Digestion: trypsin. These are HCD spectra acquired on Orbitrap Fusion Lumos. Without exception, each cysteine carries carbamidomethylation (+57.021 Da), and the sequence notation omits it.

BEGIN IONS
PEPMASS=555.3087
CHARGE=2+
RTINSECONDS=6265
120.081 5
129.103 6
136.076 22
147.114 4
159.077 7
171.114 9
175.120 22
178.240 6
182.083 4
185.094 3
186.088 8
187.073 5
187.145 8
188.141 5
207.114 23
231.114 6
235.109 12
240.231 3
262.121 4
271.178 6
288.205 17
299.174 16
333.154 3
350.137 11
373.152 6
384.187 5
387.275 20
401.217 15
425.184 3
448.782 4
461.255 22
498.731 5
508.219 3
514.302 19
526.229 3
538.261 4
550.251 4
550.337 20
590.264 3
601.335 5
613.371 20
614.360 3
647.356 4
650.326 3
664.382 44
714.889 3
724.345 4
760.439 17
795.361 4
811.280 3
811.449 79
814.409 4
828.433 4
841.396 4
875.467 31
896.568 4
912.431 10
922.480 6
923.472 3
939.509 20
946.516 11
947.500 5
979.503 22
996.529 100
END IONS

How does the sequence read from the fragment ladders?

Precursor m/z = 555.3087, charge = 2+, neutral mass = 1108.603 Da.

Here is the y series, read from the C-terminus and starting from water plus a proton (19.018):
y1 175.120: +156.102 = R
y2 288.205: +113.085 = L/I
y3 387.275: +99.070 = V
y4 550.337: +163.062 = Y
y5 664.382: +114.045 = N
y6 811.449: +147.067 = F
y7 939.509: +128.060 = Q
y8 996.529: +57.020 = G
The whole peptide (MH+) lies 113.08 above the last y ion, matching L/I

b ions in order from the N-terminus, measured from a proton (1.007):
b2 171.114: +170.107 = possibly A + V, or G + L/I
b3 299.174: +128.060 = Q

IGQFNYVIR matches; calculated mass 1108.603 Da. These steps cannot tell L from I.

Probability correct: 99%
Assigned peaks: {"120.081": "imm. F", "136.076": "imm. Y", "171.114": "b2", "175.120": "y1", "186.088": "internal GQ", "262.121": "internal FN", "271.178": "a3", "288.205": "y2", "299.174": "b3", "387.275": "y3", "425.184": "internal FNY", "550.337": "y4", "647.356": "y5-NH3", "664.382": "y5", "811.449": "y6", "922.480": "y7-NH3", "939.509": "y7", "979.503": "y8-NH3", "996.529": "y8"}
Likely also present: YADFVIPER/2 at m/z 555.29, with b2 235.109, b3 350.137, y3 401.217, y4 514.302, y5 613.371, y6 760.439, y7 875.467